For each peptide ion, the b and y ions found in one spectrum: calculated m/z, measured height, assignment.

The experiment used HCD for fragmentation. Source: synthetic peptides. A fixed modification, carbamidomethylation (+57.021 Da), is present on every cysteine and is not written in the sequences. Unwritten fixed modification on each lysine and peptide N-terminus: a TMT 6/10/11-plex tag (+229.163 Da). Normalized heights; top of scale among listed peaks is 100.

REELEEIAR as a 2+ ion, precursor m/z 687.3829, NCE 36
[175.119,100] [y1+];
[246.156,9] [y2+];
[359.240,45] [y3+];
[379.224,1] [b4++];
[386.271,23] [b1+];
[443.745,14] [b5++];
[488.283,33] [y4+];
[508.267,55] [b6++];
[515.314,9] [b2+];
[564.809,24] [b7++];
[600.327,35] [b8++];
[617.325,6] [y5+];
[644.357,17] [b3+];
[730.409,27] [y6+];
[757.441,6] [b4+];
[859.452,15] [y7+];
[886.483,30] [b5+];
[988.495,43] [y8+];
[1015.526,58] [b6+];
[1128.610,22] [b7+];
[1199.647,50] [b8+]

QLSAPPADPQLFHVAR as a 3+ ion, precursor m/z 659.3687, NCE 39
[120.081,3] [immonium F];
[175.119,9] [y1+];
[241.645,4] [y4++];
[246.156,7] [y2+];
[315.180,2] [y5++];
[345.224,8] [y3+];
[358.229,23] [b1+];
[371.722,1] [y6++];
[435.751,1] [y7++];
[471.313,18] [b2+];
[482.283,17] [y4+];
[484.277,13] [y8++];
[558.345,51] [b3+];
[625.836,2] [y11++];
[629.382,100] [b4+];
[674.362,4] [y12++];
[726.435,3] [b5+];
[742.436,22] [y6+];
[870.494,9] [y7+];
[894.525,2] [b7+];
[967.547,36] [y8+];
[1009.552,9] [b8+];
[1082.574,3] [y9+];
[1153.611,2] [y10+];
[1250.664,3] [y11+]

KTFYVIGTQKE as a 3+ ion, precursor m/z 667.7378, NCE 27
[148.060,2] [y1+];
[294.218,3] [b1++];
[317.192,3] [y3++];
[344.742,6] [b2++];
[367.716,3] [y4++];
[396.227,1] [y5++];
[418.276,20] [b3++];
[452.769,8] [y6++];
[499.807,55] [b4++];
[502.303,1] [y7++];
[505.318,20] [y2+];
[549.342,100] [b5++];
[587.428,2] [b1+];
[605.884,88] [b6++];
[633.377,15] [y3+];
[634.394,33] [b7++];
[684.918,17] [b8++];
[734.425,13] [y4+];
[748.948,8] [b9++];
[791.446,64] [y5+];
[835.544,2] [b3+];
[904.530,26] [y6+];
[998.608,3] [b4+];
[1003.599,7] [y7+];
[1097.676,6] [b5+];
[1166.662,4] [y8+];
[1210.760,3] [b6+];
[1267.781,1] [b7+]